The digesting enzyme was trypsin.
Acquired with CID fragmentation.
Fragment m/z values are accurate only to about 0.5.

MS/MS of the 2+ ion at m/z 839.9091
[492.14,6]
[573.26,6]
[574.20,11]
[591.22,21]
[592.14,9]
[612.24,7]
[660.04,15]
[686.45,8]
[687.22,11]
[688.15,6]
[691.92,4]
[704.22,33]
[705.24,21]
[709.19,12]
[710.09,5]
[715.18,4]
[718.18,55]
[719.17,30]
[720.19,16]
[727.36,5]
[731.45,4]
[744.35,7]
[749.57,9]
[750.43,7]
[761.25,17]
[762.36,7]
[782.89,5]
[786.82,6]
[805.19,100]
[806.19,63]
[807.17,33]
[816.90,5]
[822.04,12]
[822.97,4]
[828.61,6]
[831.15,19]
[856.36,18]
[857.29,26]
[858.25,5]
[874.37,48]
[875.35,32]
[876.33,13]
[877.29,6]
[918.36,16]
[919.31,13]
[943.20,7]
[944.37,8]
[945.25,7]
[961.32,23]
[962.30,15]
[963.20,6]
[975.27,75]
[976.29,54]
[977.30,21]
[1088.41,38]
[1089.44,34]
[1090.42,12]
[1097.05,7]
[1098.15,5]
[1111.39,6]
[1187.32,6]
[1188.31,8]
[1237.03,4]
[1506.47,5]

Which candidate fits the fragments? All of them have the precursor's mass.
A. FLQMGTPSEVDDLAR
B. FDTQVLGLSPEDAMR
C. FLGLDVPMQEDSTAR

FDTQVLGLSPEDAMR, option B. Looking at matched b and y ions, we get 3 for A, 13 for B and 2 for C.

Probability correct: 0.99
Marked peaks:
- 718.18: y6
- 805.19: y7
- 918.36: y8
- 975.27: y9
- 1088.41: y10
- 709.19: y13(2+)
- 591.22: b5
- 704.22: b6
- 761.25: b7
- 874.37: b8
- 961.32: b9
- 573.26: b5-H2O
- 574.20: b5-NH3
- 687.22: b6-NH3
- 744.35: b7-NH3
- 856.36: b8-H2O
- 857.29: b8-NH3
- 944.37: b9-NH3
- 592.14: b5 M+1
- 688.15: b6-NH3 M+1
- 719.17: y6 M+1
- 762.36: b7 M+1
- 806.19: y7 M+1
- 858.25: b8-NH3 M+1
- 875.35: b8 M+1
- 962.30: b9 M+1
- 976.29: y9 M+1